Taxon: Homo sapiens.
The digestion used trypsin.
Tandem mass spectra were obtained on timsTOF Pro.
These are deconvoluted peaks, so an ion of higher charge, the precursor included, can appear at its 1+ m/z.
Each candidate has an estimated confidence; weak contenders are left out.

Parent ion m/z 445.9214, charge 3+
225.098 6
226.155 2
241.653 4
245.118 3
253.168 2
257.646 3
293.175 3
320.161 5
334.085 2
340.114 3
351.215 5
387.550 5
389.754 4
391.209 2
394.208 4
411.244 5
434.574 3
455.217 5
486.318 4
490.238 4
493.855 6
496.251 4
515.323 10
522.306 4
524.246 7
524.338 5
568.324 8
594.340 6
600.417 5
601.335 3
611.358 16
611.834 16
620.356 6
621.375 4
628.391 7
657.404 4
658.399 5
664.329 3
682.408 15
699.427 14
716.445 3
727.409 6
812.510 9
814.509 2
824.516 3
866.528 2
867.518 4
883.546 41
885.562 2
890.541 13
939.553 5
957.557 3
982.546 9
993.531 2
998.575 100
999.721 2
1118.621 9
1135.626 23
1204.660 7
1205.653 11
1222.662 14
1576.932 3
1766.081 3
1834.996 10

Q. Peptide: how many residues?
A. Number of residues: 12.

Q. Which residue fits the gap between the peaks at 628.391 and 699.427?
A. The difference is 71.036, which corresponds to alanine (A), residue mass 71.037.

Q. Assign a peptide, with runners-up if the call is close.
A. LSHN(+0.98)AIASLRPR
ID confidence: 99%

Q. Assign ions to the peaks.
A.
mz,ion
998.575,y9
883.546,y8
1135.626,y10
611.358,y5-NH3
611.834,y11++
682.408,y6-NH3
1222.662,y11
699.427,y6
1205.653,y11-NH3
812.510,y7
1118.621,y10-NH3
568.324,y10++
1204.660,y11-H2O
628.391,y5
524.246,b5
225.098,internal SH
524.338,y4-NH3
411.244,y3-NH3
496.251,a5
866.528,y8-NH3

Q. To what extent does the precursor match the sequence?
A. theoretical_mz=445.9212; error=+0.4 ppm.

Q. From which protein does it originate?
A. Insulin-like growth factor-binding protein complex acid labile subunit (IGFALS, P35858), residues 297 to 308.

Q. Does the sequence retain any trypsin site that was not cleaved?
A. The peptide contains none.

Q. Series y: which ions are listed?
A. y5, y6, y7, y8, y9, y10 and y11.